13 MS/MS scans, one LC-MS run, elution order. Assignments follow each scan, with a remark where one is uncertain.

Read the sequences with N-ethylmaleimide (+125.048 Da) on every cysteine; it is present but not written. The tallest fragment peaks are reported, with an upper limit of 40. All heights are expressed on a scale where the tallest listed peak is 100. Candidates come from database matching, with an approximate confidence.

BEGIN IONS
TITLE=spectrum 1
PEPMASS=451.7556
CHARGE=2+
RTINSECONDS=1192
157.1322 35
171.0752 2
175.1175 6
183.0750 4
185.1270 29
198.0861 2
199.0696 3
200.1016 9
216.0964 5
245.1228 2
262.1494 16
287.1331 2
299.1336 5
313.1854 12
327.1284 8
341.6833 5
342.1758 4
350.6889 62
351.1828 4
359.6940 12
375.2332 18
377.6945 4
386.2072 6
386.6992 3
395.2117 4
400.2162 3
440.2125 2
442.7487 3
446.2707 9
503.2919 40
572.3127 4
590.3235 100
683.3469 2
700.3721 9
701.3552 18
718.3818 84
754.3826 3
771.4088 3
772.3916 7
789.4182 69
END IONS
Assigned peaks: 157.1322 [a2]; 175.1175 [y1]; 185.1270 [b2]; 198.0861 [QS-H2O internal]; 200.1016 [AQ internal]; 216.0964 [QS internal]; 245.1228 [y2-NH3]; 262.1494 [y2]; 287.1331 [AQS internal]; 313.1854 [b3]; 350.6889 [y7-H2O++]; 351.1828 [y7-NH3++]; 359.6940 [y7++]; 375.2332 [y3]; 386.2072 [y8-H2O++]; 386.6992 [y8-NH3++]; 395.2117 [y8++]; 400.2162 [b4]; 440.2125 [b5-NH3]; 442.7487 [precursor-H2O++]; 446.2707 [y4]; 503.2919 [y5]; 572.3127 [y6-H2O]; 590.3235 [y6]; 700.3721 [y7-H2O]; 701.3552 [y7-NH3]; 718.3818 [y7]; 771.4088 [y8-H2O]; 772.3916 [y8-NH3]; 789.4182 [y8]
Putative peptide: IAQSGALSR (high)
Error: -1.6 ppm; Neutral mass: 901.497 Da

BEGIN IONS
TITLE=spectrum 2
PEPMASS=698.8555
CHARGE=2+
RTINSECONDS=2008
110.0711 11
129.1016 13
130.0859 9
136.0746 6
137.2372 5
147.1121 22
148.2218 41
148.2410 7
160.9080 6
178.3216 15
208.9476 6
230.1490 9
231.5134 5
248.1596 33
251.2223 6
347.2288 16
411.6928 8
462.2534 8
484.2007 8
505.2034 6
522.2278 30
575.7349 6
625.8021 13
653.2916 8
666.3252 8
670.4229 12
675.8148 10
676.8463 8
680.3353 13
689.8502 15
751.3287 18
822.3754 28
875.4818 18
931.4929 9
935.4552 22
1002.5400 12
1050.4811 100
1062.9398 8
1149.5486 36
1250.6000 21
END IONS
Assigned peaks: 129.1016 [y1-H2O]; 130.0859 [y1-NH3]; 136.0746 [Y immonium]; 147.1121 [y1]; 230.1490 [y2-H2O]; 248.1596 [y2]; 347.2288 [y3]; 411.6928 [b8++]; 462.2534 [y4]; 505.2034 [b4-NH3]; 522.2278 [b4]; 625.8021 [b12++]; 689.8502 [precursor-H2O++]; 751.3287 [b7]; 822.3754 [b8]; 875.4818 [y9]; 935.4552 [b9]; 1050.4811 [b10]; 1149.5486 [b11]; 1250.6000 [b12]
Putative peptide: RYSDGTAALDVTK (high)
Error: -2.1 ppm; Neutral mass: 1395.696 Da

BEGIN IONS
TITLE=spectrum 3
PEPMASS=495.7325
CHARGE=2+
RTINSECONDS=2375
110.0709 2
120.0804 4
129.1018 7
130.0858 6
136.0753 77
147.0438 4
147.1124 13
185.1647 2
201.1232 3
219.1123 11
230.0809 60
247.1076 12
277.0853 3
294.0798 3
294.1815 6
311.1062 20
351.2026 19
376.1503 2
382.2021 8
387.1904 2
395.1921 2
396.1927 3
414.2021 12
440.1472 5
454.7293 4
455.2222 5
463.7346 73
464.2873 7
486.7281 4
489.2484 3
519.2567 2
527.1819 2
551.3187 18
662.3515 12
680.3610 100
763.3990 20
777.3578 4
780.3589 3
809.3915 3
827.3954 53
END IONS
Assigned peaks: 120.0804 [F immonium]; 129.1018 [y1-H2O]; 130.0858 [y1-NH3]; 136.0753 [Y immonium]; 147.1124 [y1]; 201.1232 [SI internal]; 247.1076 [b2-CH4SO]; 277.0853 [M(+15.99)E internal]; 294.1815 [y2]; 311.1062 [b2]; 351.2026 [y3]; 376.1503 [b3-CH4SO]; 382.2021 [y7-CH4SO++]; 387.1904 [ESIG internal]; 414.2021 [y7++]; 440.1472 [b3]; 463.7346 [precursor-CH4SO++]; 464.2873 [y4]; 486.7281 [precursor-H2O++]; 527.1819 [b4]; 551.3187 [y5]; 662.3515 [y6-H2O]; 680.3610 [y6]; 763.3990 [y7-CH4SO]; 780.3589 [b7-CH4SO]; 809.3915 [y7-H2O]; 827.3954 [y7]
Putative peptide: YM(+15.99)ESIGFK (high)
Error: -2.4 ppm; Neutral mass: 989.450 Da

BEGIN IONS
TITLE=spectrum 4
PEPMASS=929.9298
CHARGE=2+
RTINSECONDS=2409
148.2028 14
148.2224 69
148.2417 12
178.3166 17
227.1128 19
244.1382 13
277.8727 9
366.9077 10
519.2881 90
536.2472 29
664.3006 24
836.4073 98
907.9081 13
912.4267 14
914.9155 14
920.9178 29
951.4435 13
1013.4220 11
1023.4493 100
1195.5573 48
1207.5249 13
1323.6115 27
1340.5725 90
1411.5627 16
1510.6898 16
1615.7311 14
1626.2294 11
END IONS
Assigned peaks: 227.1128 [b2-NH3]; 244.1382 [b2]; 519.2881 [y5]; 536.2472 [b4]; 664.3006 [b5]; 836.4073 [y8]; 920.9178 [precursor-H2O++]; 951.4435 [y9]; 1023.4493 [b8]; 1195.5573 [y11]; 1207.5249 [b10-H2O]; 1323.6115 [y12]; 1340.5725 [b11]; 1510.6898 [b13]; 1615.7311 [y14]
Putative peptide: SRYEQPFDTTDAVSSR (fairly high)
Error: -2.3 ppm; Neutral mass: 1857.845 Da

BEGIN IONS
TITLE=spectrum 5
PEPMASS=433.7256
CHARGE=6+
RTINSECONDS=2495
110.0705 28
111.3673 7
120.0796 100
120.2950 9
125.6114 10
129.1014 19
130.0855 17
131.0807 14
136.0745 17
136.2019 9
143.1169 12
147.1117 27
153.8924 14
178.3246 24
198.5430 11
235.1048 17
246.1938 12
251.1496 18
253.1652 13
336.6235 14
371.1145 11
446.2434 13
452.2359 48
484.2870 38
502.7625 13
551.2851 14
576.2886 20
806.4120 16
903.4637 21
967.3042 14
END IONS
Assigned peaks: 110.0705 [H immonium]; 120.0796 [F immonium]; 129.1014 [y1-H2O]; 130.0855 [y1-NH3]; 136.0745 [Y immonium]; 147.1117 [y1]; 235.1048 [FS internal]; 253.1652 [b2-NH3]; 452.2359 [y8++]; 484.2870 [b4]; 502.7625 [y9++]; 551.2851 [y10++]; 806.4120 [y7]; 903.4637 [y8]
Putative peptide: LRVDFSATTRPHDPTPGEYRGPK (fairly high)
Error: -1.8 ppm; Neutral mass: 2596.310 Da

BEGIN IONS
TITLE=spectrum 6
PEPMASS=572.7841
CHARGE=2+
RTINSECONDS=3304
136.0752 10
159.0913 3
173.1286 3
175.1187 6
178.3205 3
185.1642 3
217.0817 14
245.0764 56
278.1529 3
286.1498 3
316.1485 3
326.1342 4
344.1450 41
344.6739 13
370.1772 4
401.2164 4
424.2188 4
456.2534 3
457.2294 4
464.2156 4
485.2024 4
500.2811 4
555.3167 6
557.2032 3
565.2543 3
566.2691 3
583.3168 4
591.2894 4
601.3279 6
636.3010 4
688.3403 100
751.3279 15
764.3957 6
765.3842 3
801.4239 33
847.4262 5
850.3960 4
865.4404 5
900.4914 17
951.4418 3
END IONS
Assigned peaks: 159.0913 [W immonium]; 175.1187 [y1]; 217.0817 [a2]; 245.0764 [b2]; 286.1498 [y2-H2O]; 316.1485 [a3]; 326.1342 [b3-H2O]; 344.1450 [b3]; 344.6739 [y5++]; 401.2164 [y6++]; 457.2294 [b4]; 591.2894 [y4]; 688.3403 [y5]; 801.4239 [y6]; 900.4914 [y7]
Putative peptide: DEVLPTWER (high)
Error: -2.1 ppm; Neutral mass: 1143.554 Da
Likely also present: RTEITYTVDATGEMK (3+), giving 278.1529 [y2]; 464.2156 [y4]; 500.2811 [b4]; 601.3279 [b5]; 636.3010 [y6]; 751.3279 [y7]; 764.3957 [b6]; 850.3960 [y8]; 865.4404 [b7]; 951.4418 [y9]

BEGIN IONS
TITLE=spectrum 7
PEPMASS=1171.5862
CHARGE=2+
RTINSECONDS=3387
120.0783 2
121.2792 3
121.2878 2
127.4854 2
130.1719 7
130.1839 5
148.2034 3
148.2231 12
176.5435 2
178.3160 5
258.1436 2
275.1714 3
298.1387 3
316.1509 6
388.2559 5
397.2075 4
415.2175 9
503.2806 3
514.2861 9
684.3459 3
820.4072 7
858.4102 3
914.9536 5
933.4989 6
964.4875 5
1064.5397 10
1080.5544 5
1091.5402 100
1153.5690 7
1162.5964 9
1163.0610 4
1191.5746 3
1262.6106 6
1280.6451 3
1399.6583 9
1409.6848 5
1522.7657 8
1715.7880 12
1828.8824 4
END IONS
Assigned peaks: 258.1436 [y2-NH3]; 275.1714 [y2]; 298.1387 [b3-H2O]; 316.1509 [b3]; 388.2559 [y3]; 397.2075 [b4-H2O]; 415.2175 [b4]; 503.2806 [y4]; 514.2861 [b5]; 820.4072 [y7]; 858.4102 [y15++]; 914.9536 [y16++]; 933.4989 [y8]; 964.4875 [y17++]; 1064.5397 [y19++]; 1080.5544 [b10]; 1162.5964 [precursor-H2O++]; 1163.0610 [precursor-NH3++]; 1191.5746 [y10]; 1262.6106 [y11]; 1280.6451 [b12]; 1399.6583 [y12]; 1409.6848 [b13]; 1522.7657 [b14]; 1715.7880 [y15]; 1828.8824 [y16]
Putative peptide: VDTVVISTQHAEEISTEDLQK (high)
Error: -3.0 ppm; Neutral mass: 2341.158 Da

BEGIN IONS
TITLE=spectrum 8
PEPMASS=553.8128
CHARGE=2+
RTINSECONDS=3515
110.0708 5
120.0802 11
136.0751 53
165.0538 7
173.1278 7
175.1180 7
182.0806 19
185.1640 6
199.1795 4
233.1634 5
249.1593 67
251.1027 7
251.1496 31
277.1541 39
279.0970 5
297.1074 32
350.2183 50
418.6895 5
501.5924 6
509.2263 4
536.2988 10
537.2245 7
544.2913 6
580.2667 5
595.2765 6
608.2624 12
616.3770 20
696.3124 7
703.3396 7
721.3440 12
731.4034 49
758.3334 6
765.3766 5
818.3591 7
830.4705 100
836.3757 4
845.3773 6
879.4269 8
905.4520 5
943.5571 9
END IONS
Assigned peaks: 136.0751 [Y immonium]; 175.1180 [y1]; 249.1593 [a2]; 277.1541 [b2]; 616.3770 [y5]; 731.4034 [y6]; 830.4705 [y7]; 943.5571 [y8]
Putative peptide: YLVDSQILR (high)
Error: -1.9 ppm; Neutral mass: 1105.611 Da

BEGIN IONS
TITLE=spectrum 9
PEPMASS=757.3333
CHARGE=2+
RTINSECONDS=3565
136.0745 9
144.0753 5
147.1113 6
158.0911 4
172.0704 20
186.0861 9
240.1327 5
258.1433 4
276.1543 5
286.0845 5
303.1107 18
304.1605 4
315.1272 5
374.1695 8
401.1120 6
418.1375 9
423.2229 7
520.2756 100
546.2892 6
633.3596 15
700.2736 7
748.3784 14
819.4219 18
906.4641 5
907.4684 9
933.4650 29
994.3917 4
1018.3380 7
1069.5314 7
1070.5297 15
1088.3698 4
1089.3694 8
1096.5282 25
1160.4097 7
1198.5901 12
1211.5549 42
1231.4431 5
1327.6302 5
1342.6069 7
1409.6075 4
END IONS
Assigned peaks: 136.0745 [Y immonium]; 144.0753 [a2]; 147.1113 [y1]; 158.0911 [NA-CO internal]; 172.0704 [b2]; 186.0861 [NA internal]; 258.1433 [y2-H2O]; 276.1543 [y2]; 286.0845 [b3-NH3]; 303.1107 [b3]; 374.1695 [PFE internal]; 401.1120 [b4-NH3]; 418.1375 [b4]; 423.2229 [y3]; 520.2756 [y4]; 633.3596 [y5]; 748.3784 [y6]; 819.4219 [y7]; 933.4650 [y8]; 994.3917 [b9]; 1096.5282 [y9]; 1211.5549 [y10]
Putative peptide: NGMDYNADIPFEK (high)
Error: -2.3 ppm; Neutral mass: 1512.652 Da

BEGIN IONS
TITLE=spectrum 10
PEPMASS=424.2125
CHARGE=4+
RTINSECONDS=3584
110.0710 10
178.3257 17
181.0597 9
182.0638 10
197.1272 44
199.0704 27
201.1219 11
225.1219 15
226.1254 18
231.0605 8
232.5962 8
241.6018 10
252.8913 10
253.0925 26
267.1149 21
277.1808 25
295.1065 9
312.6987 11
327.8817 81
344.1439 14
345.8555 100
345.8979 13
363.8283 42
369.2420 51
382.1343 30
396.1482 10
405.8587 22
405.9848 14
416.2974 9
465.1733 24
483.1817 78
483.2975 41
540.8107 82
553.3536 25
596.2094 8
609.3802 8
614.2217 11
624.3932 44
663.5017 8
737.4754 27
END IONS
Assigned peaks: 110.0710 [H immonium]; 231.0605 [DD internal]; 253.0925 [b2]; 277.1808 [y4++]; 312.6987 [y5++]; 344.1439 [DDI internal]; 369.2420 [y6++]; 382.1343 [b3]; 416.2974 [y3]; 465.1733 [b4-H2O]; 483.1817 [b4]; 483.2975 [y8++]; 540.8107 [y9++]; 553.3536 [y4]; 596.2094 [b5-H2O]; 614.2217 [b5]; 624.3932 [y5]; 737.4754 [y6]
Putative peptide: DHETMDDILAHLRK (high)
Error: -2.6 ppm; Neutral mass: 1692.821 Da

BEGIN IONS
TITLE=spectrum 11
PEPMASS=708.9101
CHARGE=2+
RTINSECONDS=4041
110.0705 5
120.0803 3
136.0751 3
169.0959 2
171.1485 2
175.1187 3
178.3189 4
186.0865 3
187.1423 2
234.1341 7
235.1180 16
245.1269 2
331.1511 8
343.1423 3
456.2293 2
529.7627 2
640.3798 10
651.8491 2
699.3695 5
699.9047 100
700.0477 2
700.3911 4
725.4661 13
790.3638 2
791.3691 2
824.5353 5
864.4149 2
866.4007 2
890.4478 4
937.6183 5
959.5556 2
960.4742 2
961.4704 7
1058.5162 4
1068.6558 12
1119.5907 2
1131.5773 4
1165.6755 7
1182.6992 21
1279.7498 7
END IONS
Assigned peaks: 110.0705 [H immonium]; 175.1187 [y1]; 235.1180 [b2]; 331.1511 [b3-H2O]; 343.1423 [PNM internal]; 456.2293 [PNML internal]; 640.3798 [y11++]; 699.9047 [precursor-H2O++]; 700.3911 [precursor-NH3++]; 725.4661 [y6]; 824.5353 [y7]; 937.6183 [y8]; 1068.6558 [y9]; 1165.6755 [y10-NH3]; 1182.6992 [y10]; 1279.7498 [y11]
Putative peptide: HPNMLVPLIVQR (high)
Error: -1.0 ppm; Neutral mass: 1415.806 Da

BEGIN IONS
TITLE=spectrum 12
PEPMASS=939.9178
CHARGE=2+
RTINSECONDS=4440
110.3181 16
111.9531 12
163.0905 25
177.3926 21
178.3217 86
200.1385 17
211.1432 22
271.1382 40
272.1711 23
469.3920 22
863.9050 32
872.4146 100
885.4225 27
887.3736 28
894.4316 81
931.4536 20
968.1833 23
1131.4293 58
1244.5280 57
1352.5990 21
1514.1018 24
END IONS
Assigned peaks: 887.3736 [y7]; 1131.4293 [y9]; 1244.5280 [y10]
Putative peptide: AITYWLDECPSNDAR (low)
Neutral mass: 1877.821 Da

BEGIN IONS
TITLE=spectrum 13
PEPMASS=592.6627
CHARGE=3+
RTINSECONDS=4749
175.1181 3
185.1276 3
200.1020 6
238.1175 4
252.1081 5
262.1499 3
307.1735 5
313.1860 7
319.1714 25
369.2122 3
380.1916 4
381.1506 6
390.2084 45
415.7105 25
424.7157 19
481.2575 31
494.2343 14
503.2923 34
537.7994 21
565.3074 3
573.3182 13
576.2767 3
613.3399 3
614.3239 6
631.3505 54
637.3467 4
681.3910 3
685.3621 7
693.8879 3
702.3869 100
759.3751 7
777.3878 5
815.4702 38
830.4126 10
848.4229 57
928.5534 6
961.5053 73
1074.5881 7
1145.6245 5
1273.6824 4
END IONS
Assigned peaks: 175.1181 [y1]; 185.1276 [AL internal]; 200.1020 [AQ internal]; 252.1081 [b2]; 262.1499 [y2]; 307.1735 [y6-H2O++]; 313.1860 [IAQ internal]; 319.1714 [y3]; 369.2122 [PSAL internal]; 380.1916 [b7-H2O++]; 381.1506 [b3]; 390.2084 [y4]; 415.7105 [b8-H2O++]; 424.7157 [b8++]; 481.2575 [b9++]; 494.2343 [b4]; 503.2923 [y5]; 537.7994 [b10++]; 573.3182 [b11++]; 576.2767 [b5-NH3]; 613.3399 [y6-H2O]; 614.3239 [y6-NH3]; 631.3505 [y6]; 637.3467 [b12++]; 685.3621 [y7-NH3]; 693.8879 [b13++]; 702.3869 [y7]; 759.3751 [b7-H2O]; 777.3878 [b7]; 815.4702 [y8]; 830.4126 [b8-H2O]; 848.4229 [b8]; 928.5534 [y9]; 961.5053 [b9]; 1074.5881 [b10]; 1145.6245 [b11]; 1273.6824 [b12]
Putative peptide: NHELVPSALIAQIAGSR (high)
Error: -1.5 ppm; Neutral mass: 1774.966 Da

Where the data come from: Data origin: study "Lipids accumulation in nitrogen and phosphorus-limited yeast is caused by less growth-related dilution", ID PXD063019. Species in the dataset: Yarrowia lipolytica and Rhodotorula toruloides. Recorded for this sample: strain: IFO0880; material: cells; method: label-free data-dependent acquisition, Orbitrap Fusion Lumos. The digestion used trypsin. For these spectra the fragmentation method was HCD.